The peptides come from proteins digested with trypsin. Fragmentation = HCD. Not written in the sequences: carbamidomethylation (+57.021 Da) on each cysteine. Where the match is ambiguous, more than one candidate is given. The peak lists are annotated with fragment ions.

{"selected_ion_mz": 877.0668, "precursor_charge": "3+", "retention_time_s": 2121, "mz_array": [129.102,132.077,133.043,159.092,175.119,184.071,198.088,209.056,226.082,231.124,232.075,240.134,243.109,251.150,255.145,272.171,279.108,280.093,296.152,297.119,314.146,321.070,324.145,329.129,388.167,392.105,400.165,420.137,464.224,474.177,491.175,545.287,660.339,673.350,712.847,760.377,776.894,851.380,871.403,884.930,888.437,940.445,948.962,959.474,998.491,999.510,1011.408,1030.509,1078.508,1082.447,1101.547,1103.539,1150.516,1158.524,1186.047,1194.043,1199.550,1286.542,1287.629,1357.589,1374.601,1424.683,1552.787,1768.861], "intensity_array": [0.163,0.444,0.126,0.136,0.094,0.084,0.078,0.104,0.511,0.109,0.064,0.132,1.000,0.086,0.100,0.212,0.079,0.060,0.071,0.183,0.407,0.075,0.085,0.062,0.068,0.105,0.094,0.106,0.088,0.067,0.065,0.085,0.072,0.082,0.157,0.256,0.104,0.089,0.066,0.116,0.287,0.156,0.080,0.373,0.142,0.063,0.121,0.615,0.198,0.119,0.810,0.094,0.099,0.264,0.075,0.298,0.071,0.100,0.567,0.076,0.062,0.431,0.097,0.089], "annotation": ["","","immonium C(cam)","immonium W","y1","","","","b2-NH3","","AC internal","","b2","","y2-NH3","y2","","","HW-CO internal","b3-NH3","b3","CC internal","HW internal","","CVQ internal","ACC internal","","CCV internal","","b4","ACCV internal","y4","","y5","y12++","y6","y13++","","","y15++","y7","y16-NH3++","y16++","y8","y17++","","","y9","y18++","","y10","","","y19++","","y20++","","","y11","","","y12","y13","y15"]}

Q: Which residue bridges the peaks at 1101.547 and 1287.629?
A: Gap: 186.082 | Match: tryptophan (W) | Residue mass: 186.079

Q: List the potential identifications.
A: NQACCVQSEKHWAAAQSQCLPR - secure, 99%

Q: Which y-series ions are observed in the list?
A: y1, y2, y4, y5, y6, y7, y8, y9, y10, y11, y12, y13, y15, y16, y17, y18, y19 and y20.

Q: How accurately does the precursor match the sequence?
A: Compared with the calculated m/z (877.0654), the error amounts to +1.6 ppm.